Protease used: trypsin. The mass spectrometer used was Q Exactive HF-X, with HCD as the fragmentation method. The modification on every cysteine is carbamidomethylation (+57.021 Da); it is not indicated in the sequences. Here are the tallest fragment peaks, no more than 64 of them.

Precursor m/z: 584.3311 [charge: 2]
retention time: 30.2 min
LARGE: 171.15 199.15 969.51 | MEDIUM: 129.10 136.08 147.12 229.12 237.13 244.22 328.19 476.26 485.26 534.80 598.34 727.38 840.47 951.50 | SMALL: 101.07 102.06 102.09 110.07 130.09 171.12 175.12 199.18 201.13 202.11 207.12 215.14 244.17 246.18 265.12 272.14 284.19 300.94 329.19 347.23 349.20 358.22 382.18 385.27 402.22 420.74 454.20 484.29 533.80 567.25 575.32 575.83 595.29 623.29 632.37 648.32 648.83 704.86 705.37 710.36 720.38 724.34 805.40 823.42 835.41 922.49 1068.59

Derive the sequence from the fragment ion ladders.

The neutral mass of the precursor (m/z 584.3311, 2+) is 1166.648 Da.

y-ion ladder, read starting at the C-terminus, from H2O plus a proton (19.018):
y1 147.12: +128.10 = K
y2 246.18: +99.06 = V
y3 347.23: +101.05 = T
y4 484.29: +137.06 = H
y5 598.34: +114.05 = N
y6 727.38: +129.04 = E
y7 840.47: +113.09 = L/I
y8 969.51: +129.04 = E
y9 1068.59: +99.08 = V
Delta (MH+ - last y): 99.06 = V

Reading from the N-terminal end, the b series starts at a proton (1.007):
b2 199.15: +198.14 = perhaps V + V
b3 328.19: +129.04 = E

Matched peptide: VVELENHTVK. Calculated mass: 1166.630 Da. The ladders do not distinguish L from I.

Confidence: 99%
Ions assigned:
* 147.12 = y1
* 246.18 = y2
* 347.23 = y3
* 484.29 = y4
* 598.34 = y5
* 727.38 = y6
* 840.47 = y7
* 420.74 = y7(2+)
* 969.51 = y8
* 485.26 = y8(2+)
* 1068.59 = y9
* 534.80 = y9(2+)
* 199.15 = b2
* 328.19 = b3
* 129.10 = y1-H2O
* 130.09 = y1-NH3
* 710.36 = y6-NH3
* 951.50 = y8-H2O
* 476.26 = y8-H2O(2+)
* 171.15 = a2
* 575.32 = parent-H2O(2+)
* 201.13 = internal TV
* 229.12 = internal VE
* 102.06 = immonium E
* 110.07 = immonium H
* 575.83 = parent-H2O(2+) iso1